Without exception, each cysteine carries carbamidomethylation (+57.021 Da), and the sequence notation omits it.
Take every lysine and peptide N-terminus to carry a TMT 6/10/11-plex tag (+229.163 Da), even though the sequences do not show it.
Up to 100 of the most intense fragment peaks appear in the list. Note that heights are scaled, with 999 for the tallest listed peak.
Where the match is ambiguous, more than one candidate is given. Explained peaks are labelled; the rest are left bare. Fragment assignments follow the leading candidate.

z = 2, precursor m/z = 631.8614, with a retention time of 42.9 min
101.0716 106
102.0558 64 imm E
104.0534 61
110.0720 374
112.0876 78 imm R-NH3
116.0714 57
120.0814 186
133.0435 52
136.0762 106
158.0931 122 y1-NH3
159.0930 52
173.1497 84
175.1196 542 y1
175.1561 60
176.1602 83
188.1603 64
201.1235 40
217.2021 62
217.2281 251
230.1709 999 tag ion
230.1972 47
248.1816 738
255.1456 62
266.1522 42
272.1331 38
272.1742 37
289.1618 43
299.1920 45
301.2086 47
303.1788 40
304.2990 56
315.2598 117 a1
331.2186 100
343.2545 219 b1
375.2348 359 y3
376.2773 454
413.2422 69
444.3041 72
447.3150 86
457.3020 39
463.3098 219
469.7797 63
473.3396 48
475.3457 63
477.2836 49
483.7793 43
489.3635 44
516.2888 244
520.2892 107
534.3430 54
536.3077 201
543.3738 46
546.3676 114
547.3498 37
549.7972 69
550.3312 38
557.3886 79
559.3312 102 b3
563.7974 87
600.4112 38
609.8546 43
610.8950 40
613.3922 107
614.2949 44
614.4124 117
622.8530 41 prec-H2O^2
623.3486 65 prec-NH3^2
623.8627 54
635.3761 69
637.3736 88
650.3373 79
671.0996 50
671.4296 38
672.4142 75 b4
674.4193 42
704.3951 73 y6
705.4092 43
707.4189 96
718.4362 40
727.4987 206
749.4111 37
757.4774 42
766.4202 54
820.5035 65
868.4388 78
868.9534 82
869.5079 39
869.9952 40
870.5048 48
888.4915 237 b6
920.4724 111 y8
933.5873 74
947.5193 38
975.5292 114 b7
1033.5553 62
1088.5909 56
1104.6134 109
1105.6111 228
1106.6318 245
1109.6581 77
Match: LSELTDSLR (prob. 95%)
Molecular formula: C51[13C]4H96N13[15N]O19
Theoretical neutral mass: 1261.7081 Da
Explained intensity: 30%
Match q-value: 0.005
Neutral mass: 1261.708 Da
Residues the ladder does not order: S2-E3, T5-D6

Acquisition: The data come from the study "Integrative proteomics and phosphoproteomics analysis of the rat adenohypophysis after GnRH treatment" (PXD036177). Species: Rattus norvegicus. The digestion used trypsin. Instrument: Q Exactive HF, HCD.